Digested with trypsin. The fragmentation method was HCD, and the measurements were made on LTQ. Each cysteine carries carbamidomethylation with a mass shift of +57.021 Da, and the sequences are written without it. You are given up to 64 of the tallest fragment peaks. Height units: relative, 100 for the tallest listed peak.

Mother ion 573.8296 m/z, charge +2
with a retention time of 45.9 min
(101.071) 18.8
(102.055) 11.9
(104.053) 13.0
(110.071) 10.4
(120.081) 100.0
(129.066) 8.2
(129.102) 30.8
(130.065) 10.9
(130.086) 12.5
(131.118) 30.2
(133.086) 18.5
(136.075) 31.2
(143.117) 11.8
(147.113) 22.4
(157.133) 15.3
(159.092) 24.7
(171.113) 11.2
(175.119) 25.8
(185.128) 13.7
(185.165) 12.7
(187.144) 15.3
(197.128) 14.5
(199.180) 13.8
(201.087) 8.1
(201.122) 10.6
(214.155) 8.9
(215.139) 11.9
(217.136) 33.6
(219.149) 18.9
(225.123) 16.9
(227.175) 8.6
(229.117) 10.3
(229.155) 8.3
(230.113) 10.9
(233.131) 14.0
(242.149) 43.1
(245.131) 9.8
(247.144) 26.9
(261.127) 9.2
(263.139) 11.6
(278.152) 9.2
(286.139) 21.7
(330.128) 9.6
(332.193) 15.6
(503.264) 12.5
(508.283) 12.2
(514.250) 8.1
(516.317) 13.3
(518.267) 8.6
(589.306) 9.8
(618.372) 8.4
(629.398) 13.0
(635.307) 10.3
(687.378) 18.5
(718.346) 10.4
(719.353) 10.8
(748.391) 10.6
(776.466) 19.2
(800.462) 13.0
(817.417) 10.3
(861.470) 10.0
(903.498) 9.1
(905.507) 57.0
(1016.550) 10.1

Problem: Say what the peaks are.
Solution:
175.119	y(1)
516.317	y(4)
629.398	y(5)
776.466	y(6)
905.507	y(7)
242.149	b(2)
508.283	y(8)-H2O^2+
225.123	b(2)-NH3
214.155	a(2)
101.071	immonium Q
102.055	immonium E
120.081	immonium F

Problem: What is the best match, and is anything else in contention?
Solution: LQEFIELVR, probability 0.99
Apparently also in the isolation window: LAEEAVQSAVEAWGQK (3+, m/z 572.62): y(1) 147.113, b(2) 185.128, y(3) 332.193, b(5) 514.250, y(4) 518.267, y(5) 589.306, y(6) 718.346, y(7) 817.417